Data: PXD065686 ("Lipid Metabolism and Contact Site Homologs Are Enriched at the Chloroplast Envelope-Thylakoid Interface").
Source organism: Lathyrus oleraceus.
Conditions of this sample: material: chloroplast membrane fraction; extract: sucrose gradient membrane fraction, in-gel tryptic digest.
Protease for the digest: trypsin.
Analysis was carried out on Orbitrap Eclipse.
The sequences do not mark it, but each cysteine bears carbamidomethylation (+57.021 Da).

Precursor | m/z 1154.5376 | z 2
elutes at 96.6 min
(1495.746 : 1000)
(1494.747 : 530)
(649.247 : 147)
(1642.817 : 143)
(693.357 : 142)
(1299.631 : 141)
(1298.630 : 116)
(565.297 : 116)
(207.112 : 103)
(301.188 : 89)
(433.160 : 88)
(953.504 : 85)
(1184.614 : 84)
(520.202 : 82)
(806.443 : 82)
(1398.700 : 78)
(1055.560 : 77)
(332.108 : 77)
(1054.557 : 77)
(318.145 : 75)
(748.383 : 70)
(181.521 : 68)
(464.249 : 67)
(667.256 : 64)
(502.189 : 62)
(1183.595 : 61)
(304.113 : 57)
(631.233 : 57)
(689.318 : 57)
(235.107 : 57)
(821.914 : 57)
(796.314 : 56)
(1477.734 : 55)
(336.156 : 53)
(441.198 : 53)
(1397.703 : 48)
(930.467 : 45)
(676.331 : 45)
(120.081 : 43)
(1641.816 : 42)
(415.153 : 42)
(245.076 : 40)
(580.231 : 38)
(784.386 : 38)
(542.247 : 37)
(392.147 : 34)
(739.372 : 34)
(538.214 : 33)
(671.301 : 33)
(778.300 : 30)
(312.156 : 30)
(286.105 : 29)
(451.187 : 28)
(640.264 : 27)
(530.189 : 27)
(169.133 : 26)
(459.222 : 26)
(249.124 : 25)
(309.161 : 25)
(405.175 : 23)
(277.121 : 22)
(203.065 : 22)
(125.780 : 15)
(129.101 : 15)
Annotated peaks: 120.08 imm. F; 129.10 y1-H2O; 203.07 int(SD); 207.11 a2; 235.11 b2; 245.08 int(DE); 249.12 int(FT); 286.11 int(TSD-H2O); 301.19 y3; 304.11 int(TSD); 312.16 int(PVD); 318.15 b3-H2O; 332.11 int(SDE); 336.16 b3; 392.15 int(DEF); 405.18 b4-H2O; 433.16 int(TSDE); 441.20 int(PVDE); 459.22 int(FPVD); 464.25 y4; 520.20 b5-H2O; 538.21 b5; 542.25 int(PVDET); 565.30 y5; 649.25 b6-H2O; 667.26 b6; 676.33 y6-NH3; 689.32 int(PVDETF); 693.36 y6; 796.31 b7-H2O; 806.44 y7; 953.50 y8; 1054.56 y9; 1055.56 y9 isotope; 1183.60 y10; 1298.63 y11; 1299.63 y11 isotope; 1397.70 y12; 1398.70 y12 isotope; 1477.73 y13-NH3; 1494.75 y13; 1641.82 y14
Putative peptide: SFTSDEFPVDETFIQTYGPK
Confidence: firm, 99%
Alternative assignments: n/a
Formula: C106H150N22O36
Calculated mass: 2307.0583 Da
Share of listed intensity explained: 62%
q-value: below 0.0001
Protein: Protein PLASTID TRANSCRIPTIONALLY ACTIVE 10 (KIW84_054056, A0A9D5AHM6)
Position in protein: 70-89
Species: Pisum sativum
Observed mass: 2307.061 Da
Order not shown by the fragments: S1-F2, S4-D5, G18-K20